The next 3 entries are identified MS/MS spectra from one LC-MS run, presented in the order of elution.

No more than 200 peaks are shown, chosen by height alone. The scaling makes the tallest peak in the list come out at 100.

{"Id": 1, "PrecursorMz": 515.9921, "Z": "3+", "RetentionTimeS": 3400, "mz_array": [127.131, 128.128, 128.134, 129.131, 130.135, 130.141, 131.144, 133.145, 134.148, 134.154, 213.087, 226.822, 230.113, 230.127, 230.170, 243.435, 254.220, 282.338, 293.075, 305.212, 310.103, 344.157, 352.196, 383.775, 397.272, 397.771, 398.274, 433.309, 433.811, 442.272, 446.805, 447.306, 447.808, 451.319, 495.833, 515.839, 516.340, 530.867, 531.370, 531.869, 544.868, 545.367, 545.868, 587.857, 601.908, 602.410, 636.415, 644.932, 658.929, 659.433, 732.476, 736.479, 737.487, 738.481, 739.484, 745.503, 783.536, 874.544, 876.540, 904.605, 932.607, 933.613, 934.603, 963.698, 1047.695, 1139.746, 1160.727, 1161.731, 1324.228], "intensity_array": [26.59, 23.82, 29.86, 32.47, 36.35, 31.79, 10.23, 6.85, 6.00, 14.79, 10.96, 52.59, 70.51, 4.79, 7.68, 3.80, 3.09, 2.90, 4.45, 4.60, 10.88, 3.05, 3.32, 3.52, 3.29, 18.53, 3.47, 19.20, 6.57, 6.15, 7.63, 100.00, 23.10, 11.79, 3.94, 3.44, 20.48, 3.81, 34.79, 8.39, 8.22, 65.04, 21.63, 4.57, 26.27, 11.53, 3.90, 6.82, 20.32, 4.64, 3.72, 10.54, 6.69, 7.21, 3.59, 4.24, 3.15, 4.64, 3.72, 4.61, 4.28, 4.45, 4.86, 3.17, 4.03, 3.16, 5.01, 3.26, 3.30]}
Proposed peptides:
1. (+304.21)-GK(+304.21)VPVINPN (very high, 99%)
Formula: C58[13C]14H122N14[15N]4O18 | Calculated mass: 1544.9536 Da | Precursor mass error: +0.6 ppm | Observed mass: 1544.954 Da | Order taken from the database: G1-K2, P8-N9
Assigned peaks: 447.306 b3++, 230.113 y2+, 545.367 b5++, 130.135 reporter ion, 129.131 reporter ion, 130.141 reporter ion, 128.134 reporter ion, 127.131 reporter ion, 601.908 b6++, 128.128 reporter ion, 447.808 b3++ iso1, 545.868 b5++ iso1, 658.929 b7++, 397.771 b2++, 134.154 reporter ion, 602.410 b6++ iso1, 213.087 y2-NH3+, 131.144 reporter ion, 133.145 reporter ion, 134.148 reporter ion, 659.433 b7++ iso1, 305.212 cleaved tag, 495.833 b4++, 398.274 b2++ iso1, 344.157 y3+

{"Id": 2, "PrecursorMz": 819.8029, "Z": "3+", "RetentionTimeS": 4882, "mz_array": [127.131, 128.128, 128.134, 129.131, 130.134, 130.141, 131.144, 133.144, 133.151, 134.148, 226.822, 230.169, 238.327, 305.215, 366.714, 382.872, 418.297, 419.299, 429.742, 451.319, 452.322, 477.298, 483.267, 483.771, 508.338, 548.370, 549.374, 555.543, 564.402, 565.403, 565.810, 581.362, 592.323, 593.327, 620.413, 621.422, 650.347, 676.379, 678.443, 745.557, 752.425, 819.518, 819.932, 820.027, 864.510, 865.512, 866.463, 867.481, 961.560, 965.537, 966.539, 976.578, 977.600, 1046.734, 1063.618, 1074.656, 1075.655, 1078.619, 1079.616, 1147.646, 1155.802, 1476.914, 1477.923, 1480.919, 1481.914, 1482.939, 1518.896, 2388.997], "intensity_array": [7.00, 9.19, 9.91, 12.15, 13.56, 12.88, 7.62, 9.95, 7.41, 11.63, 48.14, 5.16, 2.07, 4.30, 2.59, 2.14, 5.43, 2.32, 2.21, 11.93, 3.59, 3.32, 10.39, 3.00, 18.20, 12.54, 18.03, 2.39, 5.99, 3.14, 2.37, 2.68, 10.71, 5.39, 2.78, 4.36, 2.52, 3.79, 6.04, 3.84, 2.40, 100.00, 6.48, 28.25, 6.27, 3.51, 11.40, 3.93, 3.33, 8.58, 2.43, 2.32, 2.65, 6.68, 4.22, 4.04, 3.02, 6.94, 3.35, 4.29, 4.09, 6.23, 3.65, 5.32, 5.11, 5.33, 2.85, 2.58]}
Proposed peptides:
1. (+304.21)-IYGGGNVISVSQIGEGIGK(+304.21) via the M+1 peak (high, 95%)
Formula: C97[13C]14H184N24[15N]4O33 | Calculated mass: 2455.3932 Da | Observed mass: 2456.387 Da (M+1 peak) | Order taken from the database: S9-Q12, G14-E15
Assigned peaks: 508.338 y2+, 130.134 reporter ion, 130.141 reporter ion, 129.131 reporter ion, 451.319 y1+, 134.148 reporter ion, 866.463 b6+, 133.144 reporter ion, 128.134 reporter ion, 128.128 reporter ion, 965.537 b7+, 131.144 reporter ion, 133.151 reporter ion, 127.131 reporter ion, 1078.619 b8+, 864.510 y6+, 678.443 y4+, 418.297 b1+, 621.422 y3+, 305.215 cleaved tag, 1147.646 b9-H2O+, 452.322 y1+ iso1, 865.512 y6+ iso1, 1079.616 b8+ iso1, 581.362 b2+, 977.600 y7+, 966.539 b7+ iso1, 752.425 b5+, 419.299 b1+ iso1

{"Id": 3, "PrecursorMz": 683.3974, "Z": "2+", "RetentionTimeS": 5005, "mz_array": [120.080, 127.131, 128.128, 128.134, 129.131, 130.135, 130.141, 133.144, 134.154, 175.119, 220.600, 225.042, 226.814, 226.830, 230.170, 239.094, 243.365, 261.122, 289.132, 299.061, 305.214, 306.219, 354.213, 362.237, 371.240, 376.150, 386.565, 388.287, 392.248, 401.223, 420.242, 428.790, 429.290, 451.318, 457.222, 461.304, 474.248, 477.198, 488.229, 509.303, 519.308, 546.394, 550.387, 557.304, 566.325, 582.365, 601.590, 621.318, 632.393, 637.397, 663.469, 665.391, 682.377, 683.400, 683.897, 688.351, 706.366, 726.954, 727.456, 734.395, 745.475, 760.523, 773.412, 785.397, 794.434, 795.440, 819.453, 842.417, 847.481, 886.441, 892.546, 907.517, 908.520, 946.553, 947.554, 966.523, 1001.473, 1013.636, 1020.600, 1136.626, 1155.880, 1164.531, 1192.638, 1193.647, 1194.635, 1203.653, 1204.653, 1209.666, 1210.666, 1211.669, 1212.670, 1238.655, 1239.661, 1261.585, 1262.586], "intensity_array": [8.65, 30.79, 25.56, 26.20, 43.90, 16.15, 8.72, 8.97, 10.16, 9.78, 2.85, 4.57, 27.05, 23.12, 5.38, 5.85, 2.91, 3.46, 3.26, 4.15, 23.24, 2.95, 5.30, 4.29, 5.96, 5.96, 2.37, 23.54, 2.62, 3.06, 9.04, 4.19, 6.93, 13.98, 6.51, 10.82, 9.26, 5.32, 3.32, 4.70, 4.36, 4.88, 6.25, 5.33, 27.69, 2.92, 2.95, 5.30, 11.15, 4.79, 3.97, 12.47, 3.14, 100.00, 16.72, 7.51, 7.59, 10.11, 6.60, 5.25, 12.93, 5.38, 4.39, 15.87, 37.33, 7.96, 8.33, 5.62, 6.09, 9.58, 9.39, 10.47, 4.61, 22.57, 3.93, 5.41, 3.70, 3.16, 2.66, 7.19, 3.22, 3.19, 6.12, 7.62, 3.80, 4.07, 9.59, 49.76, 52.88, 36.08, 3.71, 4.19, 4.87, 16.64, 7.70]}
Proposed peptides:
1. (+304.21)-DVILFPAMR (very high, 99%)
Formula: C57[13C]7H105N13[15N]2O15S | Calculated mass: 1364.7811 Da | Precursor mass error: -0.6 ppm | Observed mass: 1364.780 Da | Order taken from the database: P6-M8
Assigned peaks: 683.400 parent++, 129.131 reporter ion, 127.131 reporter ion, 128.134 reporter ion, 128.128 reporter ion, 305.214 cleaved tag, 946.553 y8+, 683.897 parent++ iso1, 130.135 reporter ion, 745.475 b4+, 632.393 b3+, 134.154 reporter ion, 175.119 y1+, 892.546 b5+, 474.248 y4+, 420.242 b1+, 133.144 reporter ion, 130.141 reporter ion, 120.080 immonium F, 457.222 y4-NH3+, 847.481 y7+, 621.318 y5+, 734.395 y6+, 519.308 b2+, 947.554 y8+ iso1, 289.132 y2-NH3+, 306.219 cleaved tag iso1, 392.248 a1+

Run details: enzyme=trypsin. Measurements were performed with Orbitrap Fusion Lumos as the instrument.